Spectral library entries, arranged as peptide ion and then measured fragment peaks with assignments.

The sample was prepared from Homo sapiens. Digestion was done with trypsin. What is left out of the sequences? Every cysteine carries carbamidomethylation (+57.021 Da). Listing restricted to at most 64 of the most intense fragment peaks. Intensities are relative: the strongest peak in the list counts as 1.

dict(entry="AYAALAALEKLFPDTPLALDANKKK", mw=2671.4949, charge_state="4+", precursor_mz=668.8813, mzs=[185.129, 207.113, 211.145, 213.087, 214.118, 235.108, 240.135, 256.166, 258.146, 275.208, 282.182, 285.155, 296.125, 299.207, 306.145, 314.135, 327.204, 353.222, 355.070, 357.069, 359.028, 361.027, 377.185, 398.240, 429.089, 430.088, 431.088, 444.271, 549.338, 588.382, 595.317, 599.863, 626.388, 640.362, 696.897, 702.413, 703.413, 704.406, 705.900, 728.417, 766.114, 767.107, 779.435, 789.788, 813.467, 813.809, 816.493, 881.541, 887.530, 900.018, 957.572, 964.546, 1000.613, 1021.069, 1028.616, 1056.617, 1057.107, 1092.127, 1092.619, 1097.668, 1115.640, 1199.697, 1341.727, 1410.779], intensities=[0.08, 1.00, 0.08, 0.07, 0.03, 0.51, 0.05, 0.24, 0.03, 0.03, 0.07, 0.03, 0.04, 0.03, 0.22, 0.09, 0.11, 0.03, 0.06, 0.05, 0.19, 0.22, 0.04, 0.07, 0.03, 0.05, 0.11, 0.03, 0.24, 0.10, 0.04, 0.08, 0.04, 0.07, 0.04, 0.05, 0.17, 0.05, 0.21, 0.07, 0.07, 0.04, 0.09, 0.06, 0.09, 0.15, 0.11, 0.06, 0.18, 0.04, 0.05, 0.05, 0.08, 0.05, 0.11, 0.04, 0.09, 0.04, 0.08, 0.19, 0.04, 0.04, 0.04, 0.09], ion=["int AL", "a2", "int PL", "int PD", "", "b2", "int EK-H2O", "int AAL", "int EK", "y2", "int PLA", "", "int PDT-H2O", "", "b3", "int PDT", "int AALA", "", "", "", "", "", "b4", "", "", "", "", "y8++", "y10++", "y5", "", "y11++", "", "", "y13-H2O++", "", "y6", "", "y13++", "y20+++", "y21+++", "", "y14++", "y22+++", "y23+++", "y23+++ M+1", "y7", "", "y8", "y16++", "", "y17++", "y9", "", "", "y19++", "", "y20++", "", "y10", "b11", "", "", "y13"])
Reliability: 99%